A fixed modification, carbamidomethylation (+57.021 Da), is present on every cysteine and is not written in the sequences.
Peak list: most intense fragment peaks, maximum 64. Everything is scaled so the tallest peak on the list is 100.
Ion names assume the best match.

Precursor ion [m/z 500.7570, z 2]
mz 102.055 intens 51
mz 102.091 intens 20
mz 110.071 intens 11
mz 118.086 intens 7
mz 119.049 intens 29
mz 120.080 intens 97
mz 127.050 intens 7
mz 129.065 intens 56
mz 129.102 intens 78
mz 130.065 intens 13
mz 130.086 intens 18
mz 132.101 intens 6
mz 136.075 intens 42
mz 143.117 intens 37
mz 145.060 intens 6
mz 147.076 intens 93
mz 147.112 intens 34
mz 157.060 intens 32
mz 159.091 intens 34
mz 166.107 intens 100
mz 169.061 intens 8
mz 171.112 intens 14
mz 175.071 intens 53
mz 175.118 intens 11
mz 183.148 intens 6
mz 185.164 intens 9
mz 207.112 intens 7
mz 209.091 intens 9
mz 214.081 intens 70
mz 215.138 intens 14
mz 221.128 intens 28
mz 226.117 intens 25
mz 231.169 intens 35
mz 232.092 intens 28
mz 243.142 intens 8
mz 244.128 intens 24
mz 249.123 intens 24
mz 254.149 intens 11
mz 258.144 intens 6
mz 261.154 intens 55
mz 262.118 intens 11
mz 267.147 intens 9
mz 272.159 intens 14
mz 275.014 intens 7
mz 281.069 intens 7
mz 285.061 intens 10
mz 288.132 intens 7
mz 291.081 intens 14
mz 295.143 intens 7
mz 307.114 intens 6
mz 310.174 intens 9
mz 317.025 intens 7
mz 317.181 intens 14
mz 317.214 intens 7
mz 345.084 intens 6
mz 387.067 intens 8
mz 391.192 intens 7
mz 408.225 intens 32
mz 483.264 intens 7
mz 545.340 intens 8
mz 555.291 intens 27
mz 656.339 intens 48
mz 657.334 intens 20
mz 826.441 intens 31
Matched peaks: 120.080 immonium F, 127.050 int SG-H2O, 129.102 y1-H2O, 130.086 y1-NH3, 143.117 int GL-CO, 145.060 int SG, 147.076 a2, 147.112 y1, 157.060 b2-H2O, 171.112 int GL, 175.071 b2, 214.081 b3-H2O, 215.138 int LT, 221.128 int TF-CO, 232.092 b3, 243.142 y2-H2O, 244.128 y2-NH3, 249.123 int TF, 254.149 int GLT-H2O, 258.144 int SGL, 261.154 y2, 262.118 int FN, 267.147 int FF-CO, 272.159 int GLT, 295.143 int FF, 391.192 y3-NH3, 408.225 y3, 555.291 y4, 656.339 y5, 826.441 y7
Candidate peptides:
1. SSGLTFFNK (prob. 0.99)
PTMs: none; Molecular formula: C46H69N11O14; Intensity explained: 60%; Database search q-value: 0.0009; Protein match: Endonuclease (DASC09_031080, A0AAV5QLX7); Location: 284-292; Neutral mass: 999.499 Da

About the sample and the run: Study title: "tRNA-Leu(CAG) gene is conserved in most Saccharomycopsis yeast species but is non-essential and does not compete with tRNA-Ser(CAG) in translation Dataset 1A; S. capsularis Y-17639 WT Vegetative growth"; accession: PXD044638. Organism of origin: Saccharomycopsis capsularis. The study tests whether the conserved tRNA-Leu(CAG) gene in Saccharomycopsis yeasts leads to leucine translation of CUG codons, which are normally read as serine. This dataset holds proteomics of wild-type S. capsularis grown vegetatively on YPD agar, measured as whole cell lysates or pseudo-fractions. The proteins had been digested by trypsin. Acquisition details: instrument Q Exactive, fragmentation HCD.